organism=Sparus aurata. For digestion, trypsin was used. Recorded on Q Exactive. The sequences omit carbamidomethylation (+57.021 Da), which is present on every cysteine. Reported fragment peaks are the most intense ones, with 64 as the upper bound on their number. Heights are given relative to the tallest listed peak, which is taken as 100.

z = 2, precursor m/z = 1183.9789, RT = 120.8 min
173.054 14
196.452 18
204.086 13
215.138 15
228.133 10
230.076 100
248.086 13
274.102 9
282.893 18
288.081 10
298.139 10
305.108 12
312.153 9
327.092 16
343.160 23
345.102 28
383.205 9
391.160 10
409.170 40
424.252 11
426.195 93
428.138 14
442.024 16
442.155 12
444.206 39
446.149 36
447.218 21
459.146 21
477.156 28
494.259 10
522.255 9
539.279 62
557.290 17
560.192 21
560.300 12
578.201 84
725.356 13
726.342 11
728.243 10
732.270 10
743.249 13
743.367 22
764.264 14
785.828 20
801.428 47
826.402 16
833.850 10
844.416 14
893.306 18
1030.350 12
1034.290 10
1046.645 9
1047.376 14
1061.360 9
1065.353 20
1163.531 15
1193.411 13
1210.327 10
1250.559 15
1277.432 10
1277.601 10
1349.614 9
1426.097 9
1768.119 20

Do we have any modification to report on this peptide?
None.

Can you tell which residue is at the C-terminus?
Asparagine (N).

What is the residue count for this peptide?
Its length is 22 residues.

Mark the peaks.
m/z 248.086: y(2)
m/z 305.108: y(3)
m/z 477.156: y(5)
m/z 578.201: y(6)
m/z 764.264: y(8)
m/z 893.306: y(9)
m/z 1065.353: y(11)
m/z 1193.411: y(12)
m/z 230.076: b(2)
m/z 343.160: b(3)
m/z 444.206: b(4)
m/z 557.290: b(5)
m/z 743.367: b(6)
m/z 844.416: b(7)
m/z 288.081: y(3)-NH3
m/z 459.146: y(5)-H2O
m/z 560.192: y(6)-H2O
m/z 426.195: b(4)-H2O
m/z 539.279: b(5)-H2O
m/z 725.356: b(6)-H2O
m/z 726.342: b(6)-NH3
m/z 826.402: b(7)-H2O
m/z 173.054: int GD
m/z 215.138: int LT
m/z 228.133: int NL
m/z 274.102: int TGD
m/z 345.102: int GDGD

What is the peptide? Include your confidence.
DNLTLWTSENQGDEGETGDGDN (confident, 99%)

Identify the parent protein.
Tyrosine 3-monooxygenase/tryptophan 5-monooxygenase activation protein beta (YWHAB, A0A671UQC4), residues 223 to 244.